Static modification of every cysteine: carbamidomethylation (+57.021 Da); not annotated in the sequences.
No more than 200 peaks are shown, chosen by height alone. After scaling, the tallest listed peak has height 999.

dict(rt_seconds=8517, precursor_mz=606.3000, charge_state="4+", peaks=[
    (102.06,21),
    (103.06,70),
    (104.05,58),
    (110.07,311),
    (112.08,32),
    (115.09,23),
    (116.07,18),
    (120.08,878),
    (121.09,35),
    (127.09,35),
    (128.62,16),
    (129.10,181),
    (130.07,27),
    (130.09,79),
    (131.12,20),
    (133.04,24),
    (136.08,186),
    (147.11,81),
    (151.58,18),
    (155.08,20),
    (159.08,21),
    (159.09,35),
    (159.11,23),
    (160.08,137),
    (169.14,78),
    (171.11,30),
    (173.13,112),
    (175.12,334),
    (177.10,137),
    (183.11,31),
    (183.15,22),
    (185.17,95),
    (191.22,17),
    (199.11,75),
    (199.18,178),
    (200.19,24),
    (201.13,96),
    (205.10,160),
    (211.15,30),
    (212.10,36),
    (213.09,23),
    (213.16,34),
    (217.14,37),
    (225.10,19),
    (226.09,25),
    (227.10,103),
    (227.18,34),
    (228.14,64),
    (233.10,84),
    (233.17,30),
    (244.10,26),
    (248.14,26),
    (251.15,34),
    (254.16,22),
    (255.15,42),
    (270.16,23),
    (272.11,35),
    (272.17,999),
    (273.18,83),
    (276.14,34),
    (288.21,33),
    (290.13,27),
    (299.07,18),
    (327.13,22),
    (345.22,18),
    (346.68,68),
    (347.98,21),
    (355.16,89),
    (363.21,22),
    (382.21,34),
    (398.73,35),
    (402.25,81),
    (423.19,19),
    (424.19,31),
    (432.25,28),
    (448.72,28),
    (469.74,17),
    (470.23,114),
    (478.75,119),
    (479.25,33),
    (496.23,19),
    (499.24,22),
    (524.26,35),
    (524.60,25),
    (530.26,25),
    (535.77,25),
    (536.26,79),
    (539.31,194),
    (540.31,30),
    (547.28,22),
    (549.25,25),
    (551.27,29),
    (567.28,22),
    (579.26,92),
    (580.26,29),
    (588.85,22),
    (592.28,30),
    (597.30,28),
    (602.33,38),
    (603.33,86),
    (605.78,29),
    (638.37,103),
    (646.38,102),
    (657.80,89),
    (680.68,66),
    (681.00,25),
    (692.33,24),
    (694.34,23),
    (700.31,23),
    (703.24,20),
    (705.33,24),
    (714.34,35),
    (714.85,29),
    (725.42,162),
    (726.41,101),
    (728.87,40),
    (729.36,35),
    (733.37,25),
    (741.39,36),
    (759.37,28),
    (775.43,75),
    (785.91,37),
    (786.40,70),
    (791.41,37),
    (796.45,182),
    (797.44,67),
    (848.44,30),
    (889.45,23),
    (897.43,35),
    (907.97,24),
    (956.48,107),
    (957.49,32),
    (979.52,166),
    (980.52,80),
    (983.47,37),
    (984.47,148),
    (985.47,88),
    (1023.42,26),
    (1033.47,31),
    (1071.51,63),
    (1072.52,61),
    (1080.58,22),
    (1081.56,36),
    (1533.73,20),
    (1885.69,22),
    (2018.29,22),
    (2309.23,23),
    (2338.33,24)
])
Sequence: FGPDTQHLVLNEN(deam)CASVHNLR (very high)
Modifications: deamidation on N13 | Elemental formula: C103H160N32O34S | Monoisotopic mass: 2421.1495 Da | Explained intensity: 37% | From protein: Zinc phosphodiesterase ELAC protein 2 (ELAC2, Q9BQ52) | Protein positions: 361-381
Peak identities:
y(1): 175.12
y(2): 288.21
y(3): 402.25
y(4): 539.31
y(4)++: 270.16
y(5): 638.37
y(6): 725.42
y(6)++: 363.21
y(7): 796.45
y(7)++: 398.73
y(8): 956.48
y(8)++: 478.75
y(9): 1071.51
y(9)++: 536.26
y(11)++: 657.80
y(12)++: 714.34
y(14)+++: 547.28
b(2): 205.10
b(8)++: 448.72
y(8)-H2O++: 469.74
y(8)-NH3++: 470.23
y(10)-NH3++: 592.28
y(12)-H2O++: 705.33
a(2): 177.10
int PDTQH: 579.26
Imm-E: 102.06
Imm-H: 110.07
Imm-F: 120.08
Imm-C(cam): 133.04
Imm-F isotope: 121.09
y(8)++ isotope: 479.25
int PDTQH isotope: 580.26
y(8) isotope: 957.49

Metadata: The material is from Homo sapiens. Recorded for this sample: material: cell line. Protein digestion was performed with trypsin. The experiment used HCD for fragmentation.